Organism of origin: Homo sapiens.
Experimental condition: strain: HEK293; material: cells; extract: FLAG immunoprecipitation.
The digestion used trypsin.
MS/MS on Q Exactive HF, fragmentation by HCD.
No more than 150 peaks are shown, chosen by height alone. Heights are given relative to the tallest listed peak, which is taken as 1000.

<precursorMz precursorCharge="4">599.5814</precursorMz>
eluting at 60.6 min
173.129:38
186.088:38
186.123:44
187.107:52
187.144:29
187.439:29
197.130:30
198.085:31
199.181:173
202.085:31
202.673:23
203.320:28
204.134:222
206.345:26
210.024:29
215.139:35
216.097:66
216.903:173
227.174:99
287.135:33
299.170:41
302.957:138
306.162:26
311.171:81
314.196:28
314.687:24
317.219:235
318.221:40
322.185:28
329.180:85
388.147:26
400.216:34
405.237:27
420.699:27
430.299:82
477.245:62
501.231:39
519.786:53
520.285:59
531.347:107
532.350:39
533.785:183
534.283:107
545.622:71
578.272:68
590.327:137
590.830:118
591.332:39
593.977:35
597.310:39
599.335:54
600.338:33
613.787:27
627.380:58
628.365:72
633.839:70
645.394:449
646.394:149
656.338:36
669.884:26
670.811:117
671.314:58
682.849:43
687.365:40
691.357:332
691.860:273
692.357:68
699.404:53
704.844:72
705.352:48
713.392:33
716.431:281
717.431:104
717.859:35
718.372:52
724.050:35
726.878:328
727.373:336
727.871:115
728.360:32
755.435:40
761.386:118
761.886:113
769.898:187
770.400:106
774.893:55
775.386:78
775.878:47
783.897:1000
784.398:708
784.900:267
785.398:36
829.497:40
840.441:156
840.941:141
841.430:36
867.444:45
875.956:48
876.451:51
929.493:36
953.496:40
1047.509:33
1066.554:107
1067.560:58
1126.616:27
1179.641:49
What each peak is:
204.134  y2 +GK
317.219  y3 +I
430.299  y4 +I
531.347  y5 +T
645.394  y6 +N
716.431  y7 +A
829.497  y8 +L
227.174  b2 +IL
755.435  b7
929.493  b9 +SS
1066.554  b10 +H
533.785  b10 2+
1179.641  b11 +I
590.327  b11 2+
633.839  b12 2+ +S
691.357  b13 2+ +D
726.878  b14 2+ +A
783.897  b15 2+ +N
840.441  b16 2+ +L
875.956  b17 2+ +A
186.123  y2-H2O
187.107  y2-NH3
627.380  y6-H2O
628.365  y6-NH3
314.196  y6-H2O 2+
314.687  y6-NH3 2+
699.404  y7-NH3
682.849  b13-NH3 2+
717.859  b14-H2O 2+
718.372  b14-NH3 2+
774.893  b15-H2O 2+
775.386  b15-NH3 2+
867.444  b17-NH3 2+
199.181  a2
186.088  int. AN
187.144  int. TI-CO
197.130  int. TI-H2O
198.085  int. NT-H2O
215.139  int. TI
216.097  int. NT
287.135  int. ANT
299.170  int. ANL
311.171  int. NTI-H2O
329.180  int. NTI
388.147  int. SDAN
400.216  int. LANT
318.221  y3 iso1
532.350  y5 iso1
534.283  b10 2+ iso1
590.830  b11 2+ iso1
591.332  b11 2+ iso2
646.394  y6 iso1
691.860  b13 2+ iso1
692.357  b13 2+ iso2
717.431  y7 iso1
727.373  b14 2+ iso1
727.871  b14 2+ iso2
784.398  b15 2+ iso1
784.900  b15 2+ iso2
785.398  b15 2+ iso3
840.941  b16 2+ iso1
876.451  b17 2+ iso1
1067.560  b10 iso1
Peptide: ILSDRVASSHISDANLANTIIGK
Estimated confidence: 0.99
Mods: none
Precursor mass error: +4.1 ppm
Bonds covered: 15 of 22
Precursor neutral mass: 2394.296 Da
Order taken from the database: S3-A7, G22-K23